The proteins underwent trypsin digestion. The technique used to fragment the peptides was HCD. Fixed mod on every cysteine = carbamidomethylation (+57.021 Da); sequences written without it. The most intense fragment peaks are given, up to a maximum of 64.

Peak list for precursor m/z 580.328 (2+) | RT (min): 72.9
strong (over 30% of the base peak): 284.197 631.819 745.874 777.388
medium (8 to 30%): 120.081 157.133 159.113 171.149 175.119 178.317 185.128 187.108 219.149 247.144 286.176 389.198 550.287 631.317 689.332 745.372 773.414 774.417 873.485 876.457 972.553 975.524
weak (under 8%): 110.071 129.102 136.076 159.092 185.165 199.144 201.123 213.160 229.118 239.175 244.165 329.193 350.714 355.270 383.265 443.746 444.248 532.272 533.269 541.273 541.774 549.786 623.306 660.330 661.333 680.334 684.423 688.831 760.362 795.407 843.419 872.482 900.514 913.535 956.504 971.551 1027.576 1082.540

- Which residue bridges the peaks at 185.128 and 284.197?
  Taking the difference yields 99.069, in agreement with valine (V), residue mass 99.068.

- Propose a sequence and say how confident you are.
  1. ALVVPFTQER (confidence 0.99)

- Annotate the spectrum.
  * 175.119 = y1 +R
* 533.269 = y4 +TQE
* 680.334 = y5 +F
* 777.388 = y6 +P
* 389.198 = y6++
* 876.457 = y7 +V
* 975.524 = y8 +V
* 185.128 = b2 +AL
* 284.197 = b3 +V
* 383.265 = b4 +V
* 760.362 = y6-NH3
* 157.133 = a2
* 355.270 = a4
* 171.149 = int(VV-CO)
* 185.165 = int(LV-CO)
* 199.144 = int(VV)
* 213.160 = int(LV)
* 120.081 = imm(F)

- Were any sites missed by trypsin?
  Missed cleavages: none.

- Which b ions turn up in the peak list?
  b2, b3 and b4.